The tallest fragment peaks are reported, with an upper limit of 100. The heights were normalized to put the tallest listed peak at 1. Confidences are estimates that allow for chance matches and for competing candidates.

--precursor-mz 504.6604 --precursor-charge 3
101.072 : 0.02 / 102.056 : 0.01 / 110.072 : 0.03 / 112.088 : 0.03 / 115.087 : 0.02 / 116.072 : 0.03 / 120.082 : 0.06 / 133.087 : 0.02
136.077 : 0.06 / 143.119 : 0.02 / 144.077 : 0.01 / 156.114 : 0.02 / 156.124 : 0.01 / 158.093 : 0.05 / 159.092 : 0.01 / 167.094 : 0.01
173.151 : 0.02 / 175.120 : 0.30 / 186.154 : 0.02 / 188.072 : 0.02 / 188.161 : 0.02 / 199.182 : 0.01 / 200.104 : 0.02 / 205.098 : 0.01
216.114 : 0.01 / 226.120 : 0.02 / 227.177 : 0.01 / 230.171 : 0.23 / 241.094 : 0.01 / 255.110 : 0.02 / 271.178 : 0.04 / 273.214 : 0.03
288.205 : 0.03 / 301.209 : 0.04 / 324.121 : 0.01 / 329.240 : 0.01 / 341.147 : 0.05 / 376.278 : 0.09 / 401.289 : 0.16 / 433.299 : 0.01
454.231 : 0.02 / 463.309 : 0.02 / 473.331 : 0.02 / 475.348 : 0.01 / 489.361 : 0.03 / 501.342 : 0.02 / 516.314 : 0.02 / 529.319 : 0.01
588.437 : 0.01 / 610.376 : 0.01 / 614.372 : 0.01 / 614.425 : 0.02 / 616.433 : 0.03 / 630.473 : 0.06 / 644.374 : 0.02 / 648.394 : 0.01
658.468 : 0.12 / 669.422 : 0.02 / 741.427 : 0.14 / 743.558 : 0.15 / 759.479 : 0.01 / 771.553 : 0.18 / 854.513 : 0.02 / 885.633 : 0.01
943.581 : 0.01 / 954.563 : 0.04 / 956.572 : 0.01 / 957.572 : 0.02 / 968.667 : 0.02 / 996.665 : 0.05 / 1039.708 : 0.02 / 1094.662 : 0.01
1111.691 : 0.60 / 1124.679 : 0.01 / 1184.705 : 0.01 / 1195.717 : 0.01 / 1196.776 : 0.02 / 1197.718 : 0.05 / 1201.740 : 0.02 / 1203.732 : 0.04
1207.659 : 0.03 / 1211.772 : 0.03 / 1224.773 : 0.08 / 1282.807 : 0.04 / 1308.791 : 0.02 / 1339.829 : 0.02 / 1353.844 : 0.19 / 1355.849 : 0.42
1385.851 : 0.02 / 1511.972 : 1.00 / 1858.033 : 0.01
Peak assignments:
- 101.072: immonium Q
- 112.088: immonium R-NH3
- 158.093: y1-NH3
- 175.120: y1
- 230.171: intact tag
- 271.178: y2-NH3
- 273.214: a1
- 288.205: y2
- 301.209: b1
- 341.147: int. PQD
- 401.289: y3
- 454.231: int. IPQD
- 516.314: y4
- 630.473: a2
- 644.374: y5
- 658.468: b2
- 741.427: y6
- 743.558: a3
- 771.553: b3
- 854.513: y7
- 968.667: a5
- 996.665: b5
- 1094.662: b6-NH3
- 1111.691: b6
- 1196.776: a7
- 1211.772: y8
- 1224.773: b7
- 1511.972: precursor
Potential peptides:
* [+229.1629]-AK[+229.1629]IPQDIIR | firm, 99%
Formula: C63[13C]8H124N16[15N]2O17; Theoretical neutral mass: 1510.9601 Da; Explained intensity: 65%; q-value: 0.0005; Protein match: Outer membrane protein assembly factor BamC (bamC, Q0KCC5); Species: Cupriavidus necator; Observed mass: 1510.959 Da; Stretches of unproven order: none

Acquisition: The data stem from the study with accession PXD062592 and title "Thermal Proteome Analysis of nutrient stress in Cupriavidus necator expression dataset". The sample was taken from Cupriavidus necator H16. Recorded for this sample: strain: H16; material: cells. The proteins had been digested by trypsin. The peptides were measured on Q Exactive. Charge deconvolution was applied to those fragments whose charge was readable.